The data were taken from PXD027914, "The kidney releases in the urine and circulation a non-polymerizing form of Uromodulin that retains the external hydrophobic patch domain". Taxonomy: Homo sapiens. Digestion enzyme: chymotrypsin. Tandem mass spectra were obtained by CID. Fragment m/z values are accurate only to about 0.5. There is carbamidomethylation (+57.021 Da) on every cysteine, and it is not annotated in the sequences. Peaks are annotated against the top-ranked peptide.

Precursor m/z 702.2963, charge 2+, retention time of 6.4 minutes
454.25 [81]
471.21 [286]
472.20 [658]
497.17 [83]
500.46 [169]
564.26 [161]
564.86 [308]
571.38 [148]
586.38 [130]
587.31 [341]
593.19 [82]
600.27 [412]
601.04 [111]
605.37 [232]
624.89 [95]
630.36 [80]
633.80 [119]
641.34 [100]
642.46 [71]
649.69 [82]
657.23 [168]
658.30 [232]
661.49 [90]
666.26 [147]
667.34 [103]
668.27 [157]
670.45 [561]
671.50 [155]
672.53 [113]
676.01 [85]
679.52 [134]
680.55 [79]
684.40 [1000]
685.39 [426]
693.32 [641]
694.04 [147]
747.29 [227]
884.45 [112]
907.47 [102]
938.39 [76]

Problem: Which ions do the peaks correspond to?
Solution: 657.23 = y5+, 938.39 = y8+, 605.37 = y10++, 747.29 = b7+, 884.45 = b8+, 564.86 = b10++, 600.27 = b11++, 593.19 = b6-NH3+, 693.32 = p-H2O++

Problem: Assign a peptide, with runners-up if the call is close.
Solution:
  GHRDSGHHDEAW (confidence 0.99)

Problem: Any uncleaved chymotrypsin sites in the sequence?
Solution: Count: 0.

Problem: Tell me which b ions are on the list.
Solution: b7, b8, b10 and b11.

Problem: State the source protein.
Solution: Beta-galactosidase (GLB1, P16278), residues 528 to 539.